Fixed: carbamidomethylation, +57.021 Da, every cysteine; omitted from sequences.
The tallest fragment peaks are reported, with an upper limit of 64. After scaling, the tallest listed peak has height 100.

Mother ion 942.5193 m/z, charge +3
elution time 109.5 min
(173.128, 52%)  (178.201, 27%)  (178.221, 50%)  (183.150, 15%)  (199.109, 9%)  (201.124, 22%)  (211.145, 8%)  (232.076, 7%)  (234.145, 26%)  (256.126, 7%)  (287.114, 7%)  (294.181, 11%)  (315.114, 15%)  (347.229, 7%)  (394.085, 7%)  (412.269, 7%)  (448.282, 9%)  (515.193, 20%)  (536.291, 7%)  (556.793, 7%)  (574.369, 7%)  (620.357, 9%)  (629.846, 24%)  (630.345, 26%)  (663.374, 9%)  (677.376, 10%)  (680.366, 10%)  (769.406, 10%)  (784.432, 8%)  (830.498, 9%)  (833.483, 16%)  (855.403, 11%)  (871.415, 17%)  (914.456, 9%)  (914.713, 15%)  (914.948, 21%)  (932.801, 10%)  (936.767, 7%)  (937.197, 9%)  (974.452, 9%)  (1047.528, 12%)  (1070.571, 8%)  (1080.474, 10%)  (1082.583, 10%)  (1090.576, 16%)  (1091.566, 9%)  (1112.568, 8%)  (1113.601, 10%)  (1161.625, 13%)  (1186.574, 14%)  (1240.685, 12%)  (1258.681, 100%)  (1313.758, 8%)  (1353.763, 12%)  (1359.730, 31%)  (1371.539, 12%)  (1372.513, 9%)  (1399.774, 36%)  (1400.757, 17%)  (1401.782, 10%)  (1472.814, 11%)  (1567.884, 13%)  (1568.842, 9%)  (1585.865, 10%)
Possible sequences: {"SISTSLEHKVSALLTPAEQTGTWKLK": "90%"}
Theoretical neutral mass: 2824.5335 Da; Matched intensity: 44%; Bonds covered: 10 of 25
Fragment ions: [(1258.681, "y11"), (173.128, "a2"), (1359.730, "y12"), (630.345, "y11(2+) M+1"), (629.846, "y11(2+)"), (201.124, "b2"), (1090.576, "y9"), (833.483, "y7"), (1161.625, "y10"), (1567.884, "b15"), (1240.685, "y11-18"), (1353.763, "b13"), (1472.814, "y13"), (680.366, "y12(2+)"), (677.376, "b13(2+)"), (1082.583, "b10"), (1585.865, "y14"), (1568.842, "y14-17"), (199.109, "int(TP)"), (784.432, "b15(2+)"), (574.369, "y4")]

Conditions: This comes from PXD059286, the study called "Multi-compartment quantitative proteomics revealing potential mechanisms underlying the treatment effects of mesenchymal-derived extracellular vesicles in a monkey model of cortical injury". Species sampled: Macaca mulatta. The protease here was trypsin. Instrument: Orbitrap Fusion Lumos (fragmentation by HCD).